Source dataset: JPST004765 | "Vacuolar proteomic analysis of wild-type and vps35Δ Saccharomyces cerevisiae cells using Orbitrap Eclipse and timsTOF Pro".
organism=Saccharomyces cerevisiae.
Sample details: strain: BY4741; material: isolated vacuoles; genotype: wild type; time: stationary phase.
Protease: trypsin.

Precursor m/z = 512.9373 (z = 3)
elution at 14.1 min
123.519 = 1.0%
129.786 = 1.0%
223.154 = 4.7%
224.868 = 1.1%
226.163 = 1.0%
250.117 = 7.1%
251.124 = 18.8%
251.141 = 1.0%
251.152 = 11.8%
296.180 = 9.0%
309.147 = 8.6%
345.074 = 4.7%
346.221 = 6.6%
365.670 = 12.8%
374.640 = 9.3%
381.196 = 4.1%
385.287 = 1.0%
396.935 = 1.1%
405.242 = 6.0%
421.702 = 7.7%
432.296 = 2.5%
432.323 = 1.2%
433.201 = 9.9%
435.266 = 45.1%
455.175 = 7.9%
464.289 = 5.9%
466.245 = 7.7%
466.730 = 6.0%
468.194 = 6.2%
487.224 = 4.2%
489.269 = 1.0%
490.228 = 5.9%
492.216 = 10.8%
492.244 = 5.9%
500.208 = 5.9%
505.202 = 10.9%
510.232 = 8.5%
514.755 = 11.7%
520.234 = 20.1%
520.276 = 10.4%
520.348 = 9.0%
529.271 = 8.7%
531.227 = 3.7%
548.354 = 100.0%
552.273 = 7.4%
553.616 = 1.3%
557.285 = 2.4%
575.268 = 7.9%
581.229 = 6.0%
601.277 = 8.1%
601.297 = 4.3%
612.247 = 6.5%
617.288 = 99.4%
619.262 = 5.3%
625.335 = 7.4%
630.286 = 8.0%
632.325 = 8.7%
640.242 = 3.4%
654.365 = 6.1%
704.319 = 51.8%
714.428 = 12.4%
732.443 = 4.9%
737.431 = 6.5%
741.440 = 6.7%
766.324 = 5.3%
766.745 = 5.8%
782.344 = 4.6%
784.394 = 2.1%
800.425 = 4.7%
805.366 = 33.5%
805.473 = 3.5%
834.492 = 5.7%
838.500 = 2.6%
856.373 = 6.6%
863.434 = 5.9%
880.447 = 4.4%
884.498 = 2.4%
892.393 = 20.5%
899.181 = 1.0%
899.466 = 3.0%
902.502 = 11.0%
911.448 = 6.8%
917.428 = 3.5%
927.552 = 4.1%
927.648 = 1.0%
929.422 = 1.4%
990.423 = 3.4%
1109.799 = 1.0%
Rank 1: HLIALPSTSPSEER [0.99]
Modified residues: none | Theoretical neutral mass: 1535.7944 Da | Protein: Sorting nexin MVP1 (MVP1, P40959) | Position in protein: 154-167 | Observed mass: 1535.790 Da | Order not shown by the fragments: H1-L2, I3-A4, E12-R14
What each peak is: 433.201 y3; 520.234 y4; 617.288 y5; 309.147 y5²⁺; 704.319 y6; 805.366 y7; 892.393 y8; 251.152 b2; 435.266 b4; 548.354 b5; 732.443 b7; 346.221 b3-H2O; 714.428 b7-H2O; 902.502 b9-H2O; 223.154 a2